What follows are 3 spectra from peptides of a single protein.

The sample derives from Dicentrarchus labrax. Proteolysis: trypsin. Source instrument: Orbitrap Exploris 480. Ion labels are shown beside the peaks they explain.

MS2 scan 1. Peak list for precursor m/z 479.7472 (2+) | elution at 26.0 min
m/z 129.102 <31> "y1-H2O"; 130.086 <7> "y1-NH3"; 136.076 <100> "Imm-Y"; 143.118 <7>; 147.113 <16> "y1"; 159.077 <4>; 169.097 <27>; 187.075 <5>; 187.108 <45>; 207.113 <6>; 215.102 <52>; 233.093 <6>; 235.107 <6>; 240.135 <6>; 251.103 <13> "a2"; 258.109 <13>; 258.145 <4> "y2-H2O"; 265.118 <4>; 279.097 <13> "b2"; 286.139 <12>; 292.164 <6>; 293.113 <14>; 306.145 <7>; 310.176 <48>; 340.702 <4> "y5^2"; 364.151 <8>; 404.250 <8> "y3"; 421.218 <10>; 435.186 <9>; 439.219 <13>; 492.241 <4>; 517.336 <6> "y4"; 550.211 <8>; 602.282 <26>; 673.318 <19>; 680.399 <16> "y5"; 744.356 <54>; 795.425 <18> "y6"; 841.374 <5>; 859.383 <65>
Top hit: YDYLKEK - high, 99%

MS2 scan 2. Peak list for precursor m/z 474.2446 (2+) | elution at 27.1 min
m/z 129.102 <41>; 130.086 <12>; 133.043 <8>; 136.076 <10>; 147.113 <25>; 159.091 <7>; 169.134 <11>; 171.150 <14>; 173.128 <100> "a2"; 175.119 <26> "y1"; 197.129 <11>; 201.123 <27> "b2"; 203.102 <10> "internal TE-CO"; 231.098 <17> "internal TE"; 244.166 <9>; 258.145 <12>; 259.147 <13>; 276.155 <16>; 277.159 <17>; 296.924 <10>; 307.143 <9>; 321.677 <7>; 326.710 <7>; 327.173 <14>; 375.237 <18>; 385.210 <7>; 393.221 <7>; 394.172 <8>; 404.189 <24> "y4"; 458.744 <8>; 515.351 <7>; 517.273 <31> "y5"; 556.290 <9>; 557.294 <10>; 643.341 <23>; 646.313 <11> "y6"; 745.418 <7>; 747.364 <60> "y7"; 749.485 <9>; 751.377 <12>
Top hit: SITEIGGN[Deamidated]R - high, 98%

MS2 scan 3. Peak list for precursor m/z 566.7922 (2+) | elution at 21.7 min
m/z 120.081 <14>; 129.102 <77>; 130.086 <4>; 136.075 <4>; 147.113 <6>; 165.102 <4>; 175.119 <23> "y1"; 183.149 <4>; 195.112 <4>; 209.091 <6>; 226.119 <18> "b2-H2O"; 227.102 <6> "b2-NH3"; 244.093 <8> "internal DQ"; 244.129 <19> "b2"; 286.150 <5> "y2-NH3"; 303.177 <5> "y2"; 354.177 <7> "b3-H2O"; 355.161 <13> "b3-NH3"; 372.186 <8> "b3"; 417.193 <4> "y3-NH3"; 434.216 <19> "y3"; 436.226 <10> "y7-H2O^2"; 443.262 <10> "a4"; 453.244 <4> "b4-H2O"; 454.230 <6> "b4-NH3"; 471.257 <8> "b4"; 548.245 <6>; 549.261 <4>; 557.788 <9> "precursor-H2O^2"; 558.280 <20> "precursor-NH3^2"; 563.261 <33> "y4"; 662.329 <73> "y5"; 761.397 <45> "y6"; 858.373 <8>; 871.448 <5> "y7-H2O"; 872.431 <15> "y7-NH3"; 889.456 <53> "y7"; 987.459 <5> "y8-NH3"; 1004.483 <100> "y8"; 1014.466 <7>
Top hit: KDQVVEMQR - high, 99%

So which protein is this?
Fibrinogen C-terminal domain-containing protein (fga, A0A8C4DM08).

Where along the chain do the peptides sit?
YDYLKEK (104-110), KDQVVEMQR (154-162), SITEIGGNR (304-312).

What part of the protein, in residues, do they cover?
25/696 residues (4%).